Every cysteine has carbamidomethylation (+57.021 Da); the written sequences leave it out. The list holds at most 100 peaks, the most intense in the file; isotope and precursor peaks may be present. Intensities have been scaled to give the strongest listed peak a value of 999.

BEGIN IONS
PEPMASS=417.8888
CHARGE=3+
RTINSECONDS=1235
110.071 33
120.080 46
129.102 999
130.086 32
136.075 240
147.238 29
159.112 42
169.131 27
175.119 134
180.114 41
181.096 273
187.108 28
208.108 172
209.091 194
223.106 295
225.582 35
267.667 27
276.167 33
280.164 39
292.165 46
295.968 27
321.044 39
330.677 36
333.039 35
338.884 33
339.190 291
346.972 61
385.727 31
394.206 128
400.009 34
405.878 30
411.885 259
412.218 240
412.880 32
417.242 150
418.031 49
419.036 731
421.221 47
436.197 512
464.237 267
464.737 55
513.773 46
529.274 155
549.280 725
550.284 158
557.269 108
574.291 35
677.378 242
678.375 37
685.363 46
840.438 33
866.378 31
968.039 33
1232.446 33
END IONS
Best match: QPVSYKLCTR (confident)
Formula: C54H90N16O16S; Mass error: +0.3 ppm; Share of listed intensity explained: 54%; Order taken from the database: Q1-P2
Interpreted peaks:
m/z 136.075: Imm-Y
m/z 159.112: int(VS-CO)
m/z 175.119: y1
m/z 187.108: int(VS)
m/z 208.108: b2-H2O
m/z 209.091: b2-NH3
m/z 276.167: y2
m/z 292.165: int(YK)
m/z 330.677: y5-NH3^2+
m/z 339.190: y5^2+
m/z 394.206: b4-H2O
m/z 411.885: precursor-H2O^3+
m/z 412.218: precursor-H2O^3+ isotope
m/z 436.197: y3
m/z 464.237: y7^2+
m/z 464.737: y7^2+ isotope
m/z 513.773: y8^2+
m/z 549.280: y4
m/z 550.284: y4 isotope
m/z 557.269: b5-H2O
m/z 677.378: y5
m/z 685.363: b6-H2O
m/z 840.438: y6

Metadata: Taxon: Homo sapiens. Sample conditions: material: urine; clinical group: healthy; extract: protein fraction (ultrafiltration retentate, digested); fraction: fraction 6; method: LC-MS/MS, Q Exactive. The technique used to fragment the peptides was HCD.